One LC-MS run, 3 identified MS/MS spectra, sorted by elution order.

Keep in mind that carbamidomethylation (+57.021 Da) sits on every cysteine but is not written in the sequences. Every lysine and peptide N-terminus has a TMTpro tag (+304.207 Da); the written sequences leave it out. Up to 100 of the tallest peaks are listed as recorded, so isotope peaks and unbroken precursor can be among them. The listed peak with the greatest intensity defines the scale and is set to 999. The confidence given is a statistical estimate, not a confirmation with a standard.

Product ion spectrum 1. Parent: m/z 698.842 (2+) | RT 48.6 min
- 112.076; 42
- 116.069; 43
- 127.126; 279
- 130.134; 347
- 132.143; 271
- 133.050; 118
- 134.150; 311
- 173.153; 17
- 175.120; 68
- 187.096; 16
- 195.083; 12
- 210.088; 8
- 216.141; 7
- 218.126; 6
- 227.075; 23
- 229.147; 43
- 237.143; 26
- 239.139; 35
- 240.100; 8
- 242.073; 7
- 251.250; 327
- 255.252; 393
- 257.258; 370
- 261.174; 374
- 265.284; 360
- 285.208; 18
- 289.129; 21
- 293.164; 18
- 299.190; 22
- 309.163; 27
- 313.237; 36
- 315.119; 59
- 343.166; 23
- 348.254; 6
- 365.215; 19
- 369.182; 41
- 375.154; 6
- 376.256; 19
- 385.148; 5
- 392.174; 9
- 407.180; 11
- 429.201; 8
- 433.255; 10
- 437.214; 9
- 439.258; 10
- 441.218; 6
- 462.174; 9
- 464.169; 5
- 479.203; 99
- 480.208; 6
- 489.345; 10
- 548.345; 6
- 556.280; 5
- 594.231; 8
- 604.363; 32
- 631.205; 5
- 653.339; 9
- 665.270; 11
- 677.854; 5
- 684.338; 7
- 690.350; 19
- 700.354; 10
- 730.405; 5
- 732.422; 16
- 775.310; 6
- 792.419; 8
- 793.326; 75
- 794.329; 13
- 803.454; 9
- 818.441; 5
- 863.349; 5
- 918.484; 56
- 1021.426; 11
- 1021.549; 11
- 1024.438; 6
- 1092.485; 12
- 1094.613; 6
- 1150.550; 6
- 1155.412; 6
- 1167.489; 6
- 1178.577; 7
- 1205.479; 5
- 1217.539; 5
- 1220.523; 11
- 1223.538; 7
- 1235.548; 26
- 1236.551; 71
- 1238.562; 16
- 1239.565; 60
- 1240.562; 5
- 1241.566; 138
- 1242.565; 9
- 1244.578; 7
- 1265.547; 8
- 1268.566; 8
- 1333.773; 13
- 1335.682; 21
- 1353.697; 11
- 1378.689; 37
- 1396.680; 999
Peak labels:
m/z 175.120: y1 +R
m/z 392.174: y3 +GC
m/z 479.203: y4 +S
m/z 594.231: y5 +D
m/z 665.270: y6 +A
m/z 793.326: y7 +Q
m/z 1021.426: y9 +LD
m/z 376.256: b1 +A
m/z 604.363: b3 +LD
m/z 732.422: b4 +Q
m/z 803.454: b5 +A
m/z 918.484: b6 +D
m/z 462.174: y4-NH3
m/z 775.310: y7-H2O
m/z 348.254: a1
m/z 1396.680: p
m/z 127.126: reporter ion
m/z 130.134: reporter ion
m/z 132.143: reporter ion
m/z 134.150: reporter ion
m/z 480.208: y4 isotope
m/z 794.329: y7 isotope
Assignment: ALDQADSGCR
P(correct): 0.90
Competing matches: n/a
Theoretical neutral mass: 1395.6737 Da; Matched intensity: 45%; Precursor neutral mass: 1395.669 Da

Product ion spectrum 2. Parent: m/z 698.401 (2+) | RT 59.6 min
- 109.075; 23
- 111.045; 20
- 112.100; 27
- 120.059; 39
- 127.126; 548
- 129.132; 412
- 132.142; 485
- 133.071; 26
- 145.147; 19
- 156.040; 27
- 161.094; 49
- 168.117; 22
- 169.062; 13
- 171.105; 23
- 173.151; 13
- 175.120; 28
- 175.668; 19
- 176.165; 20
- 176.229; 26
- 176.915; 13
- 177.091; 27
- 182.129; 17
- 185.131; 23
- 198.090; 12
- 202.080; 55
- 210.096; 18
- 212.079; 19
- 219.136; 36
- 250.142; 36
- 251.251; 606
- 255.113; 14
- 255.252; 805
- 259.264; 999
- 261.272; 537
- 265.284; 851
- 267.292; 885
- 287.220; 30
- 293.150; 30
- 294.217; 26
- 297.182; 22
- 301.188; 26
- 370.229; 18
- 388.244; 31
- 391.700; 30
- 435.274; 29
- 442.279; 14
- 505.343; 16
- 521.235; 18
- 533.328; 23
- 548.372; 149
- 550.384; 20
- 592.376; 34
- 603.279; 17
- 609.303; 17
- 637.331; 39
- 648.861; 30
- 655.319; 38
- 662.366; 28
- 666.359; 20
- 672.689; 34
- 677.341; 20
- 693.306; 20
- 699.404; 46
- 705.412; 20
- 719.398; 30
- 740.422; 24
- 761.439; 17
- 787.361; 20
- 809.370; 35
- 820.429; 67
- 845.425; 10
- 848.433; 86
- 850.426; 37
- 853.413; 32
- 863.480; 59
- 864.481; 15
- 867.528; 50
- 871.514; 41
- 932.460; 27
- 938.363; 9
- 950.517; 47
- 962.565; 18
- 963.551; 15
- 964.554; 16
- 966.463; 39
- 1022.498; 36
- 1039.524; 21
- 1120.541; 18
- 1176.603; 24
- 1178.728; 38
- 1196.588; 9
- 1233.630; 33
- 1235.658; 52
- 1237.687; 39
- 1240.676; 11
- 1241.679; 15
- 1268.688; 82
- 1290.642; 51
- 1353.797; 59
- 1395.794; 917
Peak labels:
m/z 548.372: y2 +PK
m/z 863.480: y5 +EGE
m/z 962.565: y6 +V
m/z 533.328: b2 +EV
m/z 662.366: b3 +E
m/z 719.398: b4 +G
m/z 848.433: b5 +E
m/z 1395.794: p
m/z 127.126: reporter ion
m/z 129.132: reporter ion
m/z 132.142: reporter ion
m/z 864.481: y5 isotope
Assignment: EVEGEPK
P(correct): 0.90
Competing matches: n/a
Theoretical neutral mass: 1394.7902 Da; Matched intensity: 28%; Precursor neutral mass: 1394.787 Da

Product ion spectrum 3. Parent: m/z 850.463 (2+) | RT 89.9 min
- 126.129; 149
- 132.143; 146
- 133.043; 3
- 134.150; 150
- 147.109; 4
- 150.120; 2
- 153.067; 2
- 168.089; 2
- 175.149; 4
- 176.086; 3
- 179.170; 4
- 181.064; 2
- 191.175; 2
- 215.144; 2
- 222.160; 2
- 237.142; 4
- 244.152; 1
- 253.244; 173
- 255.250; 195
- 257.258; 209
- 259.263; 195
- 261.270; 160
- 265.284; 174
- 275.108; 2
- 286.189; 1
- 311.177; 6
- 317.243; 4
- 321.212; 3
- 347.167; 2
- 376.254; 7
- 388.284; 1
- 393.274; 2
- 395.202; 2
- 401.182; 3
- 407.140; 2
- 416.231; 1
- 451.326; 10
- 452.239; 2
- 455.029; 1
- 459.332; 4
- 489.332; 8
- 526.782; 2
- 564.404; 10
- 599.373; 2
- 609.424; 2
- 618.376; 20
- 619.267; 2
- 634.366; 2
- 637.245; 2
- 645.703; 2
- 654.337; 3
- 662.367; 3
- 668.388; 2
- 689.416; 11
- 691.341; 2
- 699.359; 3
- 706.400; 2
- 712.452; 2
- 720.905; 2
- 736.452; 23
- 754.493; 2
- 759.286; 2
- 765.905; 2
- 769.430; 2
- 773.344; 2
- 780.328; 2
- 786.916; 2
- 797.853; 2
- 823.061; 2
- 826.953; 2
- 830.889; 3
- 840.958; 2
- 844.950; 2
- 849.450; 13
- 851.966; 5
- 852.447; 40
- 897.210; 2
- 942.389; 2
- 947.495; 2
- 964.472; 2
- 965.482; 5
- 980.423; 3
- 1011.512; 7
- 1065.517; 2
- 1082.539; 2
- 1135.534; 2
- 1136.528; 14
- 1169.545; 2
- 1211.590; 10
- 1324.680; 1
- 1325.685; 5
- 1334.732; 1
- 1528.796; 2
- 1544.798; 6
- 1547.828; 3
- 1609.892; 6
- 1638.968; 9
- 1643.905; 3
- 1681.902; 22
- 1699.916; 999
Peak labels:
m/z 564.404: y2 +LK
m/z 736.452: y4 +GD
m/z 1011.512: y6 +CD
m/z 1082.539: y7 +A
m/z 1211.590: y8 +E
m/z 1324.680: y9 +L
m/z 376.254: b1 +A
m/z 489.332: b2 +L
m/z 618.376: b3 +E
m/z 689.416: b4 +A
m/z 964.472: b6 +CD
m/z 1136.528: b8 +GD
m/z 1065.517: y7-NH3
m/z 1699.916: p
m/z 133.043: imm. C(cam)
m/z 126.129: reporter ion
m/z 132.143: reporter ion
m/z 134.150: reporter ion
Assignment: ALEACDGDLK
P(correct): 0.90
Competing matches: n/a
Theoretical neutral mass: 1698.9108 Da; Matched intensity: 53%; Protein's organism: Cricetulus griseus; Precursor neutral mass: 1698.911 Da

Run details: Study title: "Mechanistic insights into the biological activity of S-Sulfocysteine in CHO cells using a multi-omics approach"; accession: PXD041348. The sample analysed here came from Cricetulus griseus. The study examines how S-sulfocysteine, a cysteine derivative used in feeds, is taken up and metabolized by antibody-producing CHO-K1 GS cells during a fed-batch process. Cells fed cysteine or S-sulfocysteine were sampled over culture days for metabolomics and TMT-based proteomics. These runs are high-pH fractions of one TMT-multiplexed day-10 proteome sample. Experimental condition: run type: fraction series; strain: CHO-K1 GS; material: cells; extract: tryptic peptides, high pH reversed-phase fraction; fraction: fraction 1. Digested with trypsin. MS used: timsTOF Pro.